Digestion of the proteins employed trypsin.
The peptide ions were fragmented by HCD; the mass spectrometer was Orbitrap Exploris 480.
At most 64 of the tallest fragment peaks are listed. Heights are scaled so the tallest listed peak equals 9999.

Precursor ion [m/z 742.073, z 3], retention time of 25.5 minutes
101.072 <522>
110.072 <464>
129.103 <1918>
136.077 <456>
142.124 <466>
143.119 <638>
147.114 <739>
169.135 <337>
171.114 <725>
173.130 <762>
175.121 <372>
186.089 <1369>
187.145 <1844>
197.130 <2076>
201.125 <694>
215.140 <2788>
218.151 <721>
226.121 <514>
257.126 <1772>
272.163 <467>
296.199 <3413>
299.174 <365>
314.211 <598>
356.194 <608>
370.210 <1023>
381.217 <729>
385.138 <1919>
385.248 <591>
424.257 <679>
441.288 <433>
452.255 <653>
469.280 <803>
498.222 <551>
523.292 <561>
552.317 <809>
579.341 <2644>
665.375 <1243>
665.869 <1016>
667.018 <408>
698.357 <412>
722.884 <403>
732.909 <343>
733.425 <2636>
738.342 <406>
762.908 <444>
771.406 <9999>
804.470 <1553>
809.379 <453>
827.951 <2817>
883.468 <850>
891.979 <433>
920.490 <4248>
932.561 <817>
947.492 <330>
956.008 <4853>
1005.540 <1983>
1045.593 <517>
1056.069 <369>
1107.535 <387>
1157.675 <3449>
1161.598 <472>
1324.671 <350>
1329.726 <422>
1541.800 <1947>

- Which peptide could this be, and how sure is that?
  {"LTVAGQLPDGDPQKAPLAAYAK": "confident"}

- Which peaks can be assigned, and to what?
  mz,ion
147.11,y1
218.15,y2
381.22,y3
452.26,y4
523.29,y5
733.43,y7
804.47,y8
932.56,y9
1157.68,y11
579.34,y11++
1329.73,y13
722.88,y14++
1541.80,y15
771.41,y15++
827.95,y16++
891.98,y17++
920.49,y18++
956.01,y19++
1005.54,y20++
1056.07,y21++
215.14,b2
314.21,b3
385.25,b4
129.10,y1-H2O
201.13,y2-NH3
883.47,y17-NH3++
947.49,y19-NH3++
197.13,b2-H2O
296.20,b3-H2O
424.26,b5-H2O
552.32,b6-H2O
187.15,a2
143.12,internal VA-CO
171.11,internal VA
186.09,internal GQ
226.12,internal PQ
257.13,internal AGQ
272.16,internal TVA
299.17,internal GQL
356.19,internal VAGQ
370.21,internal AGQL
385.14,internal PDGD
101.07,Q immonium
136.08,Y immonium

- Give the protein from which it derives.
  ABC transporter substrate-binding protein (C3Y92_04315, A0A4P6HIW7, Solidesulfovibrio carbinolicus), residues 273 to 294.